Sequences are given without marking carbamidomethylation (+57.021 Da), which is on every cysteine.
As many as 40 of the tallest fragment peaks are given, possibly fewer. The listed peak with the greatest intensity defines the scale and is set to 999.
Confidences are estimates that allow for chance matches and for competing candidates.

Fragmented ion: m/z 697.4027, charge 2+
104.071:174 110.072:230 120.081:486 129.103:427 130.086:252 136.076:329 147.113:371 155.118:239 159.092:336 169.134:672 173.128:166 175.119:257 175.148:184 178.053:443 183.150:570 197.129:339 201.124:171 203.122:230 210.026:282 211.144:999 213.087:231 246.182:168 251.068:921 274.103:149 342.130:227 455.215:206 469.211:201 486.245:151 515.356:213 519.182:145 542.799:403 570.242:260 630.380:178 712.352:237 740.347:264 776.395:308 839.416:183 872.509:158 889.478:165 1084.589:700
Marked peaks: y1-18 = 129.103; y1-17 = 130.086; y1 = 147.113; a2 = 183.150; b2 = 211.144; y2 = 246.182; internal PDE = 342.130; internal PDEL = 455.215; y5 = 515.356; y10(2+) = 542.799; internal PDELD = 570.242; y6 = 630.380; y8 = 872.509; y10 = 1084.589
Proposed sequence: IPVPDELDGLVVK
Reliability: 99%
Modifications: none; Bonds covered: 7 of 12; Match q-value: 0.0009; Measured neutral mass: 1392.791 Da

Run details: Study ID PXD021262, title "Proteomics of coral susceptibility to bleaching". Conditions of this sample: organism: Montipora capitata; material: coral tissue and skeletal matrix. Digestion was done with trypsin. Fragment spectra were generated by HCD and measured on Q Exactive.